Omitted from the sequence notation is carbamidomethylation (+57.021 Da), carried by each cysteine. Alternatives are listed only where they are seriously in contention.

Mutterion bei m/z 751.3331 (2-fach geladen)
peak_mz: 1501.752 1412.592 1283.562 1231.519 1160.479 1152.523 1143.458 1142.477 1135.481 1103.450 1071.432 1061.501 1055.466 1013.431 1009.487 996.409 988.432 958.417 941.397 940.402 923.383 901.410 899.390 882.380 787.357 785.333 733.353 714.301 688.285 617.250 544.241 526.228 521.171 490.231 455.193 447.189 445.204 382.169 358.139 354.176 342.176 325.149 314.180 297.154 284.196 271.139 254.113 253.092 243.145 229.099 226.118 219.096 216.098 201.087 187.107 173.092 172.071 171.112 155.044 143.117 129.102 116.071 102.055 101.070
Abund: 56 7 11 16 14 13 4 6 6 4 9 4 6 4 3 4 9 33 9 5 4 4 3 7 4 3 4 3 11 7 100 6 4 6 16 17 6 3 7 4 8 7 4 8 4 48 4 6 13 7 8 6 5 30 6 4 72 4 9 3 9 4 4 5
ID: GNVAGDSKNDPPMEA
Confidence: 0.99
Modified residues: none
Calculated monoisotopic mass: 1500.6515 Da
Error: +0.1 ppm
Share of listed intensity explained: 72%
Protein match: Elongation factor 1-alpha 1 (Eef1a1, P10126)
Residues the ladder does not order: G1-N2, K8-D10
Fragment assignments:
y2 +EA 219.096
y4 +PM 447.189
y5 +P 544.241
y8 +KND 901.410
y9 +S 988.432
y10 +D 1103.450
y11 +G 1160.479
y12 +A 1231.519
b2 +GN 172.071
b3 +V 271.139
b4 +A 342.176
b10 958.417
b11 +P 1055.466
b12 +P 1152.523
b13 +M 1283.562
b14 +E 1412.592
y2-H2O 201.087
y5-H2O 526.228
y11-H2O 1142.477
y11-NH3 1143.458
y14-NH3++ 714.301
b2-NH3 155.044
b3-NH3 254.113
b4-NH3 325.149
b5-NH3 382.169
b10-H2O 940.402
b10-NH3 941.397
a3 243.145
a4 314.180
int. VA-CO 143.117
int. VA 171.112
int. PM 229.099
int. PME 358.139
int. DSKN 445.204
int. PPME 455.193
imm. E 102.055

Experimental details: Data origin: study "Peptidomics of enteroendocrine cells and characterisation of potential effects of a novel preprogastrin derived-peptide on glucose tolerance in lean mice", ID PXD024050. The specimen is from Mus musculus. No protease digestion was performed before the peptides were measured. The instrument used was Q Exactive.